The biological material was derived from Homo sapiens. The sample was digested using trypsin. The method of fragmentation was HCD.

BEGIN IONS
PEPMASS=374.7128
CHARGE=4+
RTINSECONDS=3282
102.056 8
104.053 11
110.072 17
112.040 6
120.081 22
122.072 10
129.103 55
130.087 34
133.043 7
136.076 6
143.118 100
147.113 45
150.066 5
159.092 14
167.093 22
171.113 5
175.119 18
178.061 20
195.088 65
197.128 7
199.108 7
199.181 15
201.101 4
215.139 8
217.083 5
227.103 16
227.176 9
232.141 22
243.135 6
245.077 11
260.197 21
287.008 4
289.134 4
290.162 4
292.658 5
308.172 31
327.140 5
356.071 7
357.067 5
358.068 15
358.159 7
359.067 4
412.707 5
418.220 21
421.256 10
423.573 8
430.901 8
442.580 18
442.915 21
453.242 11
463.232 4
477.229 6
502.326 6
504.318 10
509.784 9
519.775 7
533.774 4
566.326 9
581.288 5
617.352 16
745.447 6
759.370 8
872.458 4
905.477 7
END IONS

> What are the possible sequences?
GIGHLLC(cam)KDELLK
How sure: 99%

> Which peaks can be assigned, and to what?
102.056: imm E; 110.072: imm H; 129.103: y1-H2O; 130.087: y1-NH3; 133.043: imm C(cam); 143.118: a2; 147.113: y1; 171.113: b2; 260.197: y2; 308.172: internal-IGH; 358.159: internal-DEL; 421.256: internal-IGHL; 423.573: y10+++; 442.580: y11+++; 442.915: y11+++ isotope; 453.242: y7++; 502.326: y4; 509.784: y8++; 566.326: y9++; 617.352: y5; 745.447: y6; 905.477: y7

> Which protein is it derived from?
D-glutamate cyclase, mitochondrial (DGLUCY, Q7Z3D6), residues 310 to 322.